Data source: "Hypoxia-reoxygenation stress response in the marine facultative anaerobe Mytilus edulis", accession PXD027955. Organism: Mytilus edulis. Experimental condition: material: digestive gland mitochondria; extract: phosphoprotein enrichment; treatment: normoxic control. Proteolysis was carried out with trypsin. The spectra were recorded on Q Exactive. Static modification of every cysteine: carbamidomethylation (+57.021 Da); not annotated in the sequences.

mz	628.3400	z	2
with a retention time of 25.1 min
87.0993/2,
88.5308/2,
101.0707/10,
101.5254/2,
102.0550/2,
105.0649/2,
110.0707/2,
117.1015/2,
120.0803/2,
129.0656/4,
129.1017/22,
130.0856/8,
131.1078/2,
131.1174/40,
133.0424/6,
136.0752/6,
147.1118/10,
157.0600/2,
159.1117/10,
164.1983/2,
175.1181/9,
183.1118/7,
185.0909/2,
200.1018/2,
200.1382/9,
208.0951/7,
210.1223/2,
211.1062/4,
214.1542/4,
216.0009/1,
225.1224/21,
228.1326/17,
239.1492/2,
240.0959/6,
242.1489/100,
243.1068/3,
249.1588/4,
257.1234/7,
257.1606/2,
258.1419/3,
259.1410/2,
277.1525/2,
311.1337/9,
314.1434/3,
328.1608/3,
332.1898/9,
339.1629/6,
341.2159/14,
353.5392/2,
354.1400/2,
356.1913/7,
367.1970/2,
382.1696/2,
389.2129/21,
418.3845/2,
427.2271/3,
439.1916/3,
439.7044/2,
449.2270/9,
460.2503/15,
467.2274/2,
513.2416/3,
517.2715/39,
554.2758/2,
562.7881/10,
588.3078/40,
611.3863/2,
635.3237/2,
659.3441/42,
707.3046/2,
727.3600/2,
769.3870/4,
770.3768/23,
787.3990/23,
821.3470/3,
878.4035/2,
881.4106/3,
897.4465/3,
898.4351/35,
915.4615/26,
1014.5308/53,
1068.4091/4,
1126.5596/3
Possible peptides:
1) IQVQQAAGAGGQK (99%)
Modifications: none | Elemental formula: C52H90N18O18 | Calculated monoisotopic mass: 1254.6680 Da | Precursor mass error: -2.1 ppm | Bonds covered: 10 of 12 | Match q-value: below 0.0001 | Measured neutral mass: 1254.665 Da | Residues the ladder does not order: I1-Q2, G11-Q12
Peak annotations: y1 147.1118, y3 332.1898, y4 389.2129, y5 460.2503, y6 517.2715, y6++ 259.1410, y7 588.3078, y8 659.3441, y9 787.3990, y10 915.4615, y11 1014.5308, b2 242.1489, b3 341.2159, y1-H2O 129.1017, y1-NH3 130.0856, y2-H2O 257.1606, y2-NH3 258.1419, y9-NH3 770.3768, y10-NH3 898.4351, b2-NH3 225.1224, a2 214.1542, int AG 129.0656, int QA 200.1018, int QV-CO 200.1382, int QV 228.1326, int GGQ 243.1068, int QQ 257.1234, int AGGQ 314.1434, int QQA 328.1608, int QVQ 356.1913, int VQQA 427.2271, immonium Q 101.0707